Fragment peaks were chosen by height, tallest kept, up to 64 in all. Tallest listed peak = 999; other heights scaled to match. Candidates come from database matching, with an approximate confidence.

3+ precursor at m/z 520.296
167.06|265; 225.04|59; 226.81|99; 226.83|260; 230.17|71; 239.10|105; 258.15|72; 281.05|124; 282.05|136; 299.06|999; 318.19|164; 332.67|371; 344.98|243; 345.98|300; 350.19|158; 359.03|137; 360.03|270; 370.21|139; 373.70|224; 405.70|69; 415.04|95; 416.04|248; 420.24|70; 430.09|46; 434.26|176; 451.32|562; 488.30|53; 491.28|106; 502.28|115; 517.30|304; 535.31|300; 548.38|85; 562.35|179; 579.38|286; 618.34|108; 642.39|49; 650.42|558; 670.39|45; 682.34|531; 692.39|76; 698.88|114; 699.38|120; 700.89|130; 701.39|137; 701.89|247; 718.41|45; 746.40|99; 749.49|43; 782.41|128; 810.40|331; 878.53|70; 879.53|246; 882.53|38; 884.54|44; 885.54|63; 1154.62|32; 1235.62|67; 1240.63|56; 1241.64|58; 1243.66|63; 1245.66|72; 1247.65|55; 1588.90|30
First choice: [+304.2071]-ETM[+15.9949]QVAQK[+304.2071]
Confidence: 0.99
Modifications: a TMTpro tag on the N-terminus, oxidation on M3 and a TMTpro tag on K8
Molecular formula: C54[13C]14H117N13[15N]4O21S
Matched intensity: 33%
Backbone bonds with an ion: 7 of 7
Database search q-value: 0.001
Taxon: Bdellovibrio bacteriovorus
Assigned peaks:
167.06|265 = ?; 225.04|59 = ?; 226.81|99 = ?; 226.83|260 = ?; 230.17|71 = ?; 239.10|105 = ?; 258.15|72 = ?; 281.05|124 = ?; 282.05|136 = ?; 299.06|999 = ?; 318.19|164 = ?; 332.67|371 = ?; 344.98|243 = ?; 345.98|300 = ?; 350.19|158 = ?; 359.03|137 = ?; 360.03|270 = ?; 370.21|139 = ?; 373.70|224 = ?; 405.70|69 = ?; 415.04|95 = ?; 416.04|248 = ?; 420.24|70 = ?; 430.09|46 = ?; 434.26|176 = b1; 451.32|562 = y1; 488.30|53 = ?; 491.28|106 = ?; 502.28|115 = ?; 517.30|304 = b2-H2O; 535.31|300 = b2; 548.38|85 = ?; 562.35|179 = y2-NH3; 579.38|286 = y2; 618.34|108 = b3-CH4SO; 642.39|49 = ?; 650.42|558 = y3; 670.39|45 = ?; 682.34|531 = b3; 692.39|76 = ?; 698.88|114 = ?; 699.38|120 = ?; 700.89|130 = ?; 701.39|137 = ?; 701.89|247 = ?; 718.41|45 = ?; 746.40|99 = b4-CH4SO; 749.49|43 = y4; 782.41|128 = ?; 810.40|331 = b4; 878.53|70 = ?; 879.53|246 = ?; 882.53|38 = ?; 884.54|44 = ?; 885.54|63 = ?; 1154.62|32 = ?; 1235.62|67 = ?; 1240.63|56 = ?; 1241.64|58 = ?; 1243.66|63 = ?; 1245.66|72 = ?; 1247.65|55 = ?; 1588.90|30 = ?

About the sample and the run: The analysed material came from Bdellovibrio bacteriovorus HD100. Protease: trypsin. Mass spectrometer: Orbitrap Fusion Lumos.